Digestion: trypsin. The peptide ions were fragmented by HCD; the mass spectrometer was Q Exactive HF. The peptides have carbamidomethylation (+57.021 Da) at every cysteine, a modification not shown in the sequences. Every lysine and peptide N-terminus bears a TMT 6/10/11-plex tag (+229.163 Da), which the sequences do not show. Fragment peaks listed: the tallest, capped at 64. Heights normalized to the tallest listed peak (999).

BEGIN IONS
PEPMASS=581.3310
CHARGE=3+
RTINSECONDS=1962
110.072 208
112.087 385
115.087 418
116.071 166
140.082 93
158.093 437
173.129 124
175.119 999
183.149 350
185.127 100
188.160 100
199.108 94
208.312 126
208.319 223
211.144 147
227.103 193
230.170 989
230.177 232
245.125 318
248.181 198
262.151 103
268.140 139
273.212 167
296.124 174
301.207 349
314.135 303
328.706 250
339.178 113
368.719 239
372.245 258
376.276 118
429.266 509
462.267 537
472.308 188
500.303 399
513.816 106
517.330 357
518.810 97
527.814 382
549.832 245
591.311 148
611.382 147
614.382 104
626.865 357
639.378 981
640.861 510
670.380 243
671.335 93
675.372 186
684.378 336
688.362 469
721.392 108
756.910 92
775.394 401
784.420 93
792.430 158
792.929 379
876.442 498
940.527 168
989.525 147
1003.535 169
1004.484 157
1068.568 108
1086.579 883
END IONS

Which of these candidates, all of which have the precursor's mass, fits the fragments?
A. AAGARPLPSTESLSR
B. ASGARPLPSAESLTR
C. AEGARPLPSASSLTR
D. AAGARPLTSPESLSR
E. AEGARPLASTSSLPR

Answer: D
Matches among the b and y ions: 16 for A, 4 for B, 4 for C, 18 for D and 4 for E.

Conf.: 0.99
Fragment ions: {"immonium R-NH3": 112.087, "y1-NH3+": 158.093, "y1+": 175.119, "int. PL-CO": 183.149, "int. PE-CO": 199.108, "int. PL": 211.144, "int. PE": 227.103, "intact tag": 230.170, "y2-NH3+": 245.125, "y2+": 262.151, "a1+": 273.212, "int. SPE-H2O": 296.124, "b1+": 301.207, "int. SPE": 314.135, "b5++": 328.706, "b6-NH3++": 368.719, "b2+": 372.245, "b3+": 429.266, "y4+": 462.267, "a4+": 472.308, "b4+": 500.303, "b9-H2O++": 518.810, "b9++": 527.814, "y5+": 591.311, "b5-NH3+": 639.378, "b11++": 640.861, "y6-NH3+": 671.335, "b12-H2O++": 675.372, "b12++": 684.378, "y6+": 688.362, "y14++": 721.392, "y7+": 775.394, "y8+": 876.442, "y9+": 989.525, "y10-H2O+": 1068.568, "y10+": 1086.579}